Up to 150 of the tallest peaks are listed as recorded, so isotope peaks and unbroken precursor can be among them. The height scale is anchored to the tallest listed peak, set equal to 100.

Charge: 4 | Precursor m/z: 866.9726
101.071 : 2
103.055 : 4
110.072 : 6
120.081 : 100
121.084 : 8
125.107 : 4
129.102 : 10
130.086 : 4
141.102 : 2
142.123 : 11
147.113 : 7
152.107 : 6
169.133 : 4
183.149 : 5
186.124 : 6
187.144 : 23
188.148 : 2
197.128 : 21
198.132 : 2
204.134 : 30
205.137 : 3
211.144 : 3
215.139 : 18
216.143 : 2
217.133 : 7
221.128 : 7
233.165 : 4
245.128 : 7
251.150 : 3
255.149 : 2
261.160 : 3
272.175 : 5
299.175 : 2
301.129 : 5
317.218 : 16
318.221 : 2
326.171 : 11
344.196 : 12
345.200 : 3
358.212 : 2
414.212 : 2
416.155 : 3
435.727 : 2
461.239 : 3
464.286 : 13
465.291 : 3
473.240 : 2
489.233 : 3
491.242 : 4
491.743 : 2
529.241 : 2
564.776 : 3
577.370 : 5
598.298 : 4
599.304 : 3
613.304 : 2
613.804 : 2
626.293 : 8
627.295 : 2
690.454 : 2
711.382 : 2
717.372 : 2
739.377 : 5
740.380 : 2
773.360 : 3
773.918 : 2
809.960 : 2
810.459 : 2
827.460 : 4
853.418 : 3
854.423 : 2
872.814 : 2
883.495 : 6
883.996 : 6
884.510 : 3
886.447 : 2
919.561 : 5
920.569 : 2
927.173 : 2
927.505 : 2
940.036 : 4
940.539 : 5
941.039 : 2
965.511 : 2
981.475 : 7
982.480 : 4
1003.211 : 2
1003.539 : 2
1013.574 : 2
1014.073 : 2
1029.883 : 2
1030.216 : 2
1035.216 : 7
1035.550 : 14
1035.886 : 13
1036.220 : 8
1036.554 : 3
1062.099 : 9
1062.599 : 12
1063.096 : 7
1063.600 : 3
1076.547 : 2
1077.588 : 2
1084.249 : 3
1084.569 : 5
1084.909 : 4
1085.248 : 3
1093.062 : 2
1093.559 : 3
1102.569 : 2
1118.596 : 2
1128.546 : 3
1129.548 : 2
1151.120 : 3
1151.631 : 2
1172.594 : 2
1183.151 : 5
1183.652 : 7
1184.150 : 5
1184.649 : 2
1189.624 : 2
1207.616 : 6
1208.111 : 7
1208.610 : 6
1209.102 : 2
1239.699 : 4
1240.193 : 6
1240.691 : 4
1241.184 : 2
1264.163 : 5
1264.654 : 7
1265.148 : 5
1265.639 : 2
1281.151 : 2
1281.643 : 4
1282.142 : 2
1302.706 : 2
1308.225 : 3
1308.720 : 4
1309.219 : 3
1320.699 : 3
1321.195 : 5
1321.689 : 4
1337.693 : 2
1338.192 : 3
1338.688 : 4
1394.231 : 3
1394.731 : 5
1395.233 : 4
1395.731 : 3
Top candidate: LTFPLDYHLNQPFIFVLRDTDTGALLFIGK
How sure: firm
Competing matches: none found
Calculated mass: 3463.8544 Da; Precursor error: +2.0 ppm; Explained intensity: 68%; Backbone bonds with an ion: 17 of 29; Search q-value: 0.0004; Neutral mass: 3463.861 Da; Order not fixed by the main ion series: L1-T2, P4-Y7, N10-Q11, V16-D21, T22-A24
Peak assignments:
| m/z | ion |
|---|---|
| 101.07 | imm Q |
| 110.07 | imm H |
| 120.08 | imm F |
| 121.08 | imm F isotope |
| 129.10 | y1-H2O |
| 130.09 | y1-NH3 |
| 147.11 | y1 |
| 183.15 | PL-CO internal |
| 186.12 | y2-H2O |
| 187.14 | a2 |
| 188.15 | a2 isotope |
| 197.13 | b2-H2O |
| 198.13 | b2-H2O isotope |
| 204.13 | y2 |
| 205.14 | y2 isotope |
| 211.14 | PL internal |
| 215.14 | b2 |
| 216.14 | b2 isotope |
| 217.13 | FP-CO internal |
| 233.17 | FI-CO internal |
| 245.13 | FP internal |
| 251.15 | HL internal |
| 261.16 | FI internal |
| 301.13 | YH internal |
| 317.22 | y3 |
| 318.22 | y3 isotope |
| 326.17 | PLD internal |
| 344.20 | b3-H2O |
| 345.20 | b3-H2O isotope |
| 358.21 | FPL internal |
| 414.21 | YHL internal |
| 416.16 | DYH internal |
| 464.29 | y4 |
| 465.29 | y4 isotope |
| 473.24 | FPLD internal |
| 489.23 | PLDY internal |
| 529.24 | LDYH internal |
| 577.37 | y5 |
| 626.29 | PLDYH internal |
| 627.30 | PLDYH internal isotope |
| 690.45 | y6 |
| 739.38 | PLDYHL internal |
| 740.38 | PLDYHL internal isotope |
| 809.96 | y15^2 |
| 810.46 | y15^2 isotope |
| 883.50 | y16^2 |
| 884.00 | y16^2 isotope |
| 919.56 | y9 |
| 920.57 | y9 isotope |
| 940.04 | y17^2 |
| 940.54 | y17^2 isotope |
| 941.04 | y17^2 2nd isotope |
| 1013.57 | y18^2 |
| 1014.07 | y18^2 isotope |
| 1035.22 | y27^3 |
| 1035.55 | y27^3 isotope |
| 1035.89 | y27^3 2nd isotope |
| 1036.22 | y27^3 3rd isotope |
| 1062.10 | y19^2 |
| 1062.60 | y19^2 isotope |
| 1063.10 | y19^2 2nd isotope |
| 1063.60 | y19^2 3rd isotope |
| 1084.25 | y28^3 |
| 1183.15 | y21^2 |
| 1183.65 | y21^2 isotope |
| 1184.15 | y21^2 2nd isotope |
| 1184.65 | y21^2 3rd isotope |
| 1239.70 | y22^2 |
| 1240.19 | y22^2 isotope |
| 1240.69 | y22^2 2nd isotope |
| 1241.18 | y22^2 3rd isotope |
| 1308.23 | y23^2 |
| 1308.72 | y23^2 isotope |
| 1309.22 | y23^2 2nd isotope |

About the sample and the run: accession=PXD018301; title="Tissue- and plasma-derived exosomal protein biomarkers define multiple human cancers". The study covers Homo sapiens and Mus musculus. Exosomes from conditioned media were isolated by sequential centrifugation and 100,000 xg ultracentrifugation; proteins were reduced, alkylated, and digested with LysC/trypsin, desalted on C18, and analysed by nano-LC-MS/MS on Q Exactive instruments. Protease used: trypsin. The experiment used HCD for fragmentation.